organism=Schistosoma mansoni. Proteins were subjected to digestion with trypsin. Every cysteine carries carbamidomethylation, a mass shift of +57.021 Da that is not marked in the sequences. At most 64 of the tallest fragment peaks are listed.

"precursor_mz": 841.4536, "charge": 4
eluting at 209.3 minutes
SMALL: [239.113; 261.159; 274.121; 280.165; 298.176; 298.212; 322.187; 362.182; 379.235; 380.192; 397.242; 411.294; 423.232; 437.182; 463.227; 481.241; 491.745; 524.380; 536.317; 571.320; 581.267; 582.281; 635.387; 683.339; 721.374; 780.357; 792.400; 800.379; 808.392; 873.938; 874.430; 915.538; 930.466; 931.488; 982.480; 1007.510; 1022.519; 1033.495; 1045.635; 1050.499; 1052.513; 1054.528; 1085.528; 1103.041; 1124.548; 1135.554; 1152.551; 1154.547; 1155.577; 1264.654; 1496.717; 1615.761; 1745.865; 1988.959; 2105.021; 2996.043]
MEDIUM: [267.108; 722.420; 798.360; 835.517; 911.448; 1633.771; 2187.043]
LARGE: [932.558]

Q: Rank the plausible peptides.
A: HEITTTDLAATN[Deamidated]GVAHIIEDTLIPLSVITFR, 0.90

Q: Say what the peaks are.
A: 239.113 is a2; 267.108 is b2; 280.165 is int. PLS-H2O; 298.176 is int. PLS; 322.187 is y2; 362.182 is b3-H2O; 380.192 is b3; 397.242 is int. PLSV; 423.232 is y3; 463.227 is b4-H2O; 481.241 is b4; 491.745 is b9 2+; 536.317 is y4; 582.281 is b5; 635.387 is y5; 683.339 is b6; 722.420 is y6; 780.357 is b7-H2O; 798.360 is b7; 808.392 is b16-H2O 2+; 835.517 is y7; 873.938 is b17 2+; 911.448 is b8; 915.538 is y8-NH3; 930.466 is b18 2+; 932.558 is y8; 982.480 is b9; 1045.635 is y9; 1052.513 is b20 2+; 1103.041 is b21 2+; 1154.547 is b11; 1264.654 is b24 2+; 1496.717 is b15; 1615.761 is b16-H2O; 1633.771 is b16; 1988.959 is b19; 2187.043 is b21-H2O

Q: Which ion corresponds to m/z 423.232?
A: The peak at m/z 423.232 comes from y3, that is, the last 3 residues (TFR), charge 1+.

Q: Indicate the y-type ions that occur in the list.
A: y2, y3, y4, y5, y6, y7, y8 and y9.

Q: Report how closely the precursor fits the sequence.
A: Theoretical m/z = 841.4515, thus error = +2.5 ppm.

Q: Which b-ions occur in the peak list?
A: b2, b3, b4, b5, b6, b7, b8, b9, b11, b15, b16, b17, b18, b19, b20, b21 and b24.